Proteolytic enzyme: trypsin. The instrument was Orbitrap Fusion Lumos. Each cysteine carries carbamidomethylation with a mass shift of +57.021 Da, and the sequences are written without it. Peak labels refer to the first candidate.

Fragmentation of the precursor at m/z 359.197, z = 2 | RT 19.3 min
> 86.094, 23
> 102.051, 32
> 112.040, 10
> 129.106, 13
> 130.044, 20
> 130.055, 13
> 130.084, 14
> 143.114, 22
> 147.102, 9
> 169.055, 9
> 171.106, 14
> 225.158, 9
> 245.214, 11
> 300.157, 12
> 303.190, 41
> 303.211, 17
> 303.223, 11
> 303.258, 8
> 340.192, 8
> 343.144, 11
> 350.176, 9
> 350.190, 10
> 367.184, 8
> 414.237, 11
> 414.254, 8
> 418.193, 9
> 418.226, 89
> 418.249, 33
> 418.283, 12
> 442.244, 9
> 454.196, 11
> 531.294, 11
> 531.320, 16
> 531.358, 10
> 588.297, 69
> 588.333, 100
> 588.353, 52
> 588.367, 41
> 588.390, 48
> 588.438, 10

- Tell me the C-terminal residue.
  Lysine, written K.

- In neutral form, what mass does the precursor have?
  Taking the proton mass 1.00728 off the m/z and then multiplying by 2 gives 716.379 Da.

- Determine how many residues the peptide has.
  Number of residues: 7.

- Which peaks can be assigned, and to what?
  303.211: y3 | 418.226: y4 | 531.320: y5 | 588.333: y6 | 130.055: b1 | 300.157: b3 | 129.106: y1-H2O | 130.084: y1-NH3 | 169.055: b2-H2O | 454.196: b5-H2O | 350.190: parent-H2O^2+ | 86.094: L/I immonium

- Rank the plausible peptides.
    [Acetyl]-SGLDGVK (prob. 99%)

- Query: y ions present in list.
  y3, y4, y5 and y6.